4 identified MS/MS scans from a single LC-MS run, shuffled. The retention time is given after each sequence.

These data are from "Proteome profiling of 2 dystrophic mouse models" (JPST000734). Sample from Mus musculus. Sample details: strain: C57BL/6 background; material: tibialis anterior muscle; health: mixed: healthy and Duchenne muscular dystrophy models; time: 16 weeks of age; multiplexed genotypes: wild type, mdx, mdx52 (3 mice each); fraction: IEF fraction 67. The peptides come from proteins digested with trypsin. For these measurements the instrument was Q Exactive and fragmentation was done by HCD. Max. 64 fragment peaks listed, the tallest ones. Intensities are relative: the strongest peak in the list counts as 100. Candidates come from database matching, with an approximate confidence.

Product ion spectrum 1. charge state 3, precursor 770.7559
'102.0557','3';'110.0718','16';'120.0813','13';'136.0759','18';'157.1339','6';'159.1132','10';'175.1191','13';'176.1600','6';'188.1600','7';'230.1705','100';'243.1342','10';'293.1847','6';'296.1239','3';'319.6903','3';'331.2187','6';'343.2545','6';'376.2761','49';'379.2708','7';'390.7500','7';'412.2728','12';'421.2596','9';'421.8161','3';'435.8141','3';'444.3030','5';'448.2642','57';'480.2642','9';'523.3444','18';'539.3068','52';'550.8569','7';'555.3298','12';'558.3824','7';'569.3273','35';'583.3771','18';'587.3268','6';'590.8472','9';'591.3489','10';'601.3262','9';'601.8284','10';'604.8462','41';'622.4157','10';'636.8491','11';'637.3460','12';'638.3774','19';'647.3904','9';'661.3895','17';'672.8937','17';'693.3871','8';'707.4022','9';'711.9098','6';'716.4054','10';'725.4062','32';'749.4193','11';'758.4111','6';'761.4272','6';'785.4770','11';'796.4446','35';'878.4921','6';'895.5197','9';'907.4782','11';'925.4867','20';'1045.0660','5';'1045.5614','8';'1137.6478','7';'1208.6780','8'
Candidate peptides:
  (+229.16)-TIRPM(+15.99)DIEAIEASVM(+31.99)K(+229.16), probability 0.85
  (+229.16)-TIRP(+15.99)MDIEAIEASVM(+31.99)K(+229.16), probability 0.05
Assignments, assuming the first: whole tag = 230.1705, y2 = 539.3068, y1 = 376.2761, y5 = 796.4446, y4 = 725.4062, y6 = 925.4867, y3 = 638.3774, b3-NH3 = 583.3771, b9^2 iso1 = 637.3460, y6-H2O = 907.4782, b9^2 = 636.8491, prec-CH4SO^3 = 749.4193, b8^2 iso1 = 601.8284, b8^2 = 601.3262, b6^2 = 480.2642, b6-CH4SO = 895.5197, y4-H2O = 707.4022, b10^2 = 693.3871, b9-CH4SO = 1208.6780, b8-CH4SO = 1137.6478, b1 = 331.2187, b2 = 444.3030, imm(E) = 102.0557, y3^2 = 319.6903
tR = 50.6 min

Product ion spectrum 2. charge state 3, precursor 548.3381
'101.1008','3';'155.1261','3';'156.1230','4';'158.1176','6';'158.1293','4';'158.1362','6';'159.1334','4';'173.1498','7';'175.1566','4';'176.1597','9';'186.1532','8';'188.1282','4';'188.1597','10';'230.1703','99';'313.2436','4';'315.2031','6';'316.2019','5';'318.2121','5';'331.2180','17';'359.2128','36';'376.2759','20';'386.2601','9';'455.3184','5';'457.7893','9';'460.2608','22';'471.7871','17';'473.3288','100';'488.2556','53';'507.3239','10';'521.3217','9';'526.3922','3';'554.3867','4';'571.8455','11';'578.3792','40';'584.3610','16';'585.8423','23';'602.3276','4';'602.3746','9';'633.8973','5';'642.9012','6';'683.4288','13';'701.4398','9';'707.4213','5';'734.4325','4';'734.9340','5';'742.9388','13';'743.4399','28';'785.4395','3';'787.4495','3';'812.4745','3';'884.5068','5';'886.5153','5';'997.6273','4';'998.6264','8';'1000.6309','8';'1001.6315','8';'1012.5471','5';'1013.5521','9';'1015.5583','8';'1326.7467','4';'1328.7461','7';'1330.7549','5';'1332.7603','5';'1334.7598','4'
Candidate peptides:
  (+229.16)-EEPK(+229.16)VEPK(+229.16), probability 0.99
Assignments: y2 = 473.3288, whole tag = 230.1703, b2 = 488.2556, y6^2 = 578.3792, b1 = 359.2128, b6^2 = 585.8423, a2 = 460.2608, y1 = 376.2759, a1 = 331.2180, b4^2 = 471.7871, y3-H2O = 584.3610, y4-H2O = 683.4288, b5^2 = 521.3217, y3 = 602.3746, y4 = 701.4398, y7^2 = 642.9012, y2-H2O = 455.3184, y7-H2O^2 = 633.8973, PK(+229.16)V internal = 554.3867
tR = 23.2 min

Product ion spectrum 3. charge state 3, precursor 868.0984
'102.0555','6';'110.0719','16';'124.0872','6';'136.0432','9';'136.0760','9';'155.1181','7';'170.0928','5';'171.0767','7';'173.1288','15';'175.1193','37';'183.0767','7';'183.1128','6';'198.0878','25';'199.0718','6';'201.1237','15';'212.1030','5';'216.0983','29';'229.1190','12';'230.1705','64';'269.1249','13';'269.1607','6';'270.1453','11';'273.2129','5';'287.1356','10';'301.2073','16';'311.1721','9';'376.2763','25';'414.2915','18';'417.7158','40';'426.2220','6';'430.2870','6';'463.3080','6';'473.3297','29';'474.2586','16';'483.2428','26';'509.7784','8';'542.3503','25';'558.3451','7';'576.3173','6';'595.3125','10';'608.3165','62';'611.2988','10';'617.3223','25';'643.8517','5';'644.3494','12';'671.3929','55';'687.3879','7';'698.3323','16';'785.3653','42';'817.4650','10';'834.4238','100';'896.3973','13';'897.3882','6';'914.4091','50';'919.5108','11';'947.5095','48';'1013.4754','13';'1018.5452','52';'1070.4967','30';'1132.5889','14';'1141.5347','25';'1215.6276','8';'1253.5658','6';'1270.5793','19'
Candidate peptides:
  (+229.16)-ALQEM(+31.99)LANTVEAGVESSQGGGHR, probability 0.90
Assignments: b5 = 834.4238, whole tag = 230.1705, b4 = 671.3929, b7 = 1018.5452, y9 = 914.4091, b6 = 947.5095, y8 = 785.3653, y1 = 175.1193, y11 = 1070.4967, NT internal = 216.0983, y5 = 483.2428, b3 = 542.3503, NT-H2O internal = 198.0878, y12 = 1141.5347, y13 = 1270.5793, b2 = 414.2915, imm(H) = 110.0719, y7 = 698.3323, b1 = 301.2073, TV internal = 201.1237, TV-CO internal = 173.1288, b8 = 1132.5889, y10 = 1013.4754, ANT-H2O internal = 269.1249, y9-H2O = 896.3973, VE internal = 229.1190, a6 = 919.5108, y6 = 611.2988, ANT internal = 287.1356, b9-H2O = 1215.6276, y9-NH3 = 897.3882, imm(E) = 102.0555, y4 = 426.2220, TV-H2O internal = 183.1128, a1 = 273.2129
tR = 50.0 min

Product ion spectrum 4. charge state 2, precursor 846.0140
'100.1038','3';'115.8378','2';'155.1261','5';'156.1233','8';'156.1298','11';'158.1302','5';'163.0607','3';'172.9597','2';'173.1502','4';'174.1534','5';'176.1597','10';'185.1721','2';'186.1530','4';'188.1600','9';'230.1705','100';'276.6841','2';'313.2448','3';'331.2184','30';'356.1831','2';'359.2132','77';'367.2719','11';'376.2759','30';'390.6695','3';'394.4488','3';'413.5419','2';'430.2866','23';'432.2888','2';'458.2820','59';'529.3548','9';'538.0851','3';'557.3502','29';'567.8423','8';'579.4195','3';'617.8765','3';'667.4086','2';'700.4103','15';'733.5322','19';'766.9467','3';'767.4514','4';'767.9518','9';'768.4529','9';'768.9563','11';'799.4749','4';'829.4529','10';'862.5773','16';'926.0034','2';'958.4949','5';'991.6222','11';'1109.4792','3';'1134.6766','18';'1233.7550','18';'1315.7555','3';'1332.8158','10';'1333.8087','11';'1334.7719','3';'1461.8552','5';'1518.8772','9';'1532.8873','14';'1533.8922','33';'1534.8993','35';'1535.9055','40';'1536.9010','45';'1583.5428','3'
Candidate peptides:
  (+229.16)-EVVE(+14.02)EEK(+229.16)K(+229.16), probability 0.90
Assignments: whole tag = 230.1705, b1 = 359.2132, b2 = 458.2820, y1 = 376.2759, a1 = 331.2184, b3 = 557.3502, a2 = 430.2866, y2 = 733.5322, y5 = 1134.6766, y6 = 1233.7550, y3 = 862.5773, b4 = 700.4103, y7 iso1 = 1333.8087, y4 = 991.6222, y7 = 1332.8158, b5 = 829.4529, a3 = 529.3548, y5^2 = 567.8423, b6 = 958.4949, b7 = 1315.7555
tR = 27.3 min